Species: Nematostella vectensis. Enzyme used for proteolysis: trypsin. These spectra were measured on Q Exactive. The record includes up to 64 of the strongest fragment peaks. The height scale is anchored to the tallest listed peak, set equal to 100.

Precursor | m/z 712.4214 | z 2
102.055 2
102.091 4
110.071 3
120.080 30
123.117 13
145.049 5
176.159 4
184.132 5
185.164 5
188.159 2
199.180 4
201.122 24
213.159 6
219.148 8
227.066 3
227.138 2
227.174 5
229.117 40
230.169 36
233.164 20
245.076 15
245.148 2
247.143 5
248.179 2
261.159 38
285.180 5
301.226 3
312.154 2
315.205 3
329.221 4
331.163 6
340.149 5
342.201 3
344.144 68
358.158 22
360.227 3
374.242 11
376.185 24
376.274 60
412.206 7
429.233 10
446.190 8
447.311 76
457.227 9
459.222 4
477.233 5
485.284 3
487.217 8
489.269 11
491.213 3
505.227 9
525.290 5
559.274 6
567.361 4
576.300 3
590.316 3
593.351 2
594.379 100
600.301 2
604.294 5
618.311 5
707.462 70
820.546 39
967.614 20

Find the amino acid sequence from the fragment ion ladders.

The neutral mass of the precursor (m/z 712.4214, 2+) is 1422.828 Da.

y series read C-terminus first; origin at water plus a proton (19.018):
y1 376.274: +357.256 = K(+229.16)
y2 447.311: +71.037 = A
y3 594.379: +147.068 = F
y4 707.462: +113.083 = L/I
y5 820.546: +113.084 = L/I
y6 967.614: +147.068 = F
From the last y ion to the whole peptide (MH+): 456.22 = an open gap

b series, N-terminal residue first, counted from a proton (1.007):
b2 229.117: +228.110 = a gap that may be D + L/I, or E + V, or M + P (this step gives no order)
b3 344.144: +115.027 = D
b4 457.227: +113.083 = L/I
b5 604.294: +147.067 = F

Putting the steps together: [gap 228.110]DLFLLFAK[+229.1629]. This is not a full sequence. Any L could be I.

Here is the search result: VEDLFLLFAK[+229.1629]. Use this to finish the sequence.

228.110 Da is VE, whose residues add up to 228.111.
Whole peptide: calculated 1422.833 Da, measured 1422.828.

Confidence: 99%
What each peak is:
mz,ion
594.379,y3
447.311,y2
707.462,y4
344.144,b3
376.274,y1
229.117,b2
820.546,y5
261.159,int. LF
230.169,whole tag
120.080,immonium F
201.122,a2
376.185,int. DLF
358.158,int. EDL
967.614,y6
233.164,int. LF-CO
245.076,int. ED
374.242,int. LFL
489.269,int. DLFL
429.233,a4
457.227,b4
505.227,int. EDLF
340.149,int. EDL-H2O
227.174,int. LL
604.294,b5
199.180,int. LL-CO
576.300,a5
227.066,int. ED-H2O
102.055,immonium E